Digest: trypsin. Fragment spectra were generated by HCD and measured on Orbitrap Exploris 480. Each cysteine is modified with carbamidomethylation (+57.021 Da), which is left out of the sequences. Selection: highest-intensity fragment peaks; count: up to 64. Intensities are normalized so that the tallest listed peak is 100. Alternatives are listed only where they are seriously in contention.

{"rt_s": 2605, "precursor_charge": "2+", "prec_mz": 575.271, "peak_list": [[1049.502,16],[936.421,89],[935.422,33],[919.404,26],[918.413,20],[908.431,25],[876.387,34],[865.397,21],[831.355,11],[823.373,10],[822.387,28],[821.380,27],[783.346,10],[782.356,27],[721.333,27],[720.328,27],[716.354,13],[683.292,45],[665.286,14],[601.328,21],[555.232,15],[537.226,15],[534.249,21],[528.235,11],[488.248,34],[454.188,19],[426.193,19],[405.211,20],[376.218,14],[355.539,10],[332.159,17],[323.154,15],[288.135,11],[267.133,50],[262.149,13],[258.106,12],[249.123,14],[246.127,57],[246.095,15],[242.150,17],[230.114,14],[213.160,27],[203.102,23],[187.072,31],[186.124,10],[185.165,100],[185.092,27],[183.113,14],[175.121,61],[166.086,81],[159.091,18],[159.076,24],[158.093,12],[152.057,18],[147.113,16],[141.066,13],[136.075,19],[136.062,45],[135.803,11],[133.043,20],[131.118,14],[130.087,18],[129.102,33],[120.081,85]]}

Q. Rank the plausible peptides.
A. MNAHTQVTTF (very strong, 99%)

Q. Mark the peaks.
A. immonium F (120.081), y1 (166.086), b2 (246.095), y2-H2O (249.123), y2 (267.133), a4 (426.193), b4 (454.188), b5-H2O (537.226), b5 (555.232), b6-H2O (665.286), b6 (683.292), b7 (782.356), b8-H2O (865.397)

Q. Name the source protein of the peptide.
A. Hydrolase of the alpha/beta superfamily (Rmet_0226, Q1LRW4), residues 1 to 10.

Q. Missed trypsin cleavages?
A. None were missed.

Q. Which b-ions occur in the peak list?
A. b2, b4, b5, b6 and b7.

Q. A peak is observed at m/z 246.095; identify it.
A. The signal at m/z 246.095 corresponds to b2, namely the first 2 residues (MN), charge 1+.